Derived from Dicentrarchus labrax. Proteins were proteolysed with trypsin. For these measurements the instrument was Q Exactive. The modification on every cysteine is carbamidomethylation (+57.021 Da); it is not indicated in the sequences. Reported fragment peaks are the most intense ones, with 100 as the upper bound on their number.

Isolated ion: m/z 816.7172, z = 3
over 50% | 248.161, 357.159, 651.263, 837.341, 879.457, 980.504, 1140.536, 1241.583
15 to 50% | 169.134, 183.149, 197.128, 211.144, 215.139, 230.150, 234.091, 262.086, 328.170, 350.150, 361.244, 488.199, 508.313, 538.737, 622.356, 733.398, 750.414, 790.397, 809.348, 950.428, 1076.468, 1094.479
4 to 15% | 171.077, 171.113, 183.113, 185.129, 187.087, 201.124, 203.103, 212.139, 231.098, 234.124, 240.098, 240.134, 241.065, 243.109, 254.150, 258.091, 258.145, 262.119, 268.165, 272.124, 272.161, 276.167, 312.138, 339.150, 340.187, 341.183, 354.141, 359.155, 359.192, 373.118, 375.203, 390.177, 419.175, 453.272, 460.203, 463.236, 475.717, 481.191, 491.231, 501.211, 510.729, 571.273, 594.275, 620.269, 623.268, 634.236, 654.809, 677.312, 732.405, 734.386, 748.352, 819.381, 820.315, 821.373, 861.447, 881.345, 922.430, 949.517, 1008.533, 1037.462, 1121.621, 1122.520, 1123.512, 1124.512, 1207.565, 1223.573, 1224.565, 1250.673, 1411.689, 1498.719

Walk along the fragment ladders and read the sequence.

Neutral mass 2447.130 Da (precursor m/z 816.7172, 3+).

The y ions, taken from the C-terminus, build up from water plus a proton (19.018):
y2 248.161: +229.143 = tentatively K + T, order unknown
y3 361.244: +113.083 = L/I
y4 508.313: +147.069 = F
y5 622.356: +114.043 = N
y6 750.414: +128.058 = Q
y7 879.457: +129.043 = E
y8 980.504: +101.047 = T
y9 1140.536: +160.032 = C(+57.02)
y10 1241.583: +101.047 = T
y12 1411.689: +170.106 = tentatively A + V, or G + L/I, order unknown
y13 1498.719: +87.030 = S
From: last y ion; to: whole peptide (MH+); difference: 949.42 = an unresolved gap

b ladder, starting at 1.007 for a proton, read from the N-terminus:
b2 258.091: +257.084 = tentatively C(+57.02) + P, or E + Q, order unknown
b3 357.159: +99.068 = V
b4 488.199: +131.040 = M
b5 651.263: +163.064 = Y
b6 837.341: +186.078 = W
b7 950.428: +113.087 = L/I
b8 1037.462: +87.034 = S
b9 1094.479: +57.017 = G
b10 1207.565: +113.086 = L/I

Putting the steps together: [257.084 Da]VMYWLSGLTCTEQNFL[229.143 Da]. This is not a full sequence. L = Leu or Ile.

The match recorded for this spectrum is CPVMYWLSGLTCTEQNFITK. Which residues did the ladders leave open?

257.084 Da is C[Carbamidomethyl]P, whose residues add up to 257.083.
229.143 Da is TK, whose residues add up to 229.143.
Calculated mass 2447.132 Da; observed 2447.130 Da.

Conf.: confident, 99%
Labelled peaks: 169.134: int(PV-CO), 171.113: int(GL), 183.113: int(LS-H2O), 197.128: int(PV), 201.124: int(LS), 203.103: int(TE-CO), 215.139: int(LT), 230.150: y2-H2O, 231.098: int(TE), 234.091: int(TC-CO), 234.124: int(NF-CO), 240.134: int(LSG-H2O), 243.109: int(QN), 248.161: y2, 254.150: int(GLT-H2O), 258.091: b2, 258.145: int(LSG), 262.086: int(TC), 262.119: int(NF), 272.161: int(GLT), 328.170: int(PVM), 339.150: b3-H2O, 350.150: int(YW), 357.159: b3, 359.155: int(TEQ), 359.192: int(SGLT), 361.244: y3, 375.203: int(NFI), 390.177: int(QNF), 460.203: a4, 463.236: int(YWL), 481.191: int(MYW), 488.199: b4, 491.231: int(PVMY), 508.313: y4, 594.275: int(MYWL), 622.356: y5, 623.268: a5, 651.263: b5, 677.312: int(PVMYW), 732.405: y6-H2O, 750.414: y6, 790.397: int(PVMYWL), 809.348: a6, 837.341: b6, 861.447: y7-H2O, 879.457: y7, 922.430: a7, 950.428: b7, 980.504: y8, 1037.462: b8, 1076.468: b9-H2O, 1094.479: b9, 1122.520: y9-H2O, 1123.512: y9-NH3, 1124.512: y9-NH3+i, 1140.536: y9, 1207.565: b10, 1223.573: y10-H2O, 1224.565: y10-NH3, 1241.583: y10, 1411.689: y12, 1498.719: y13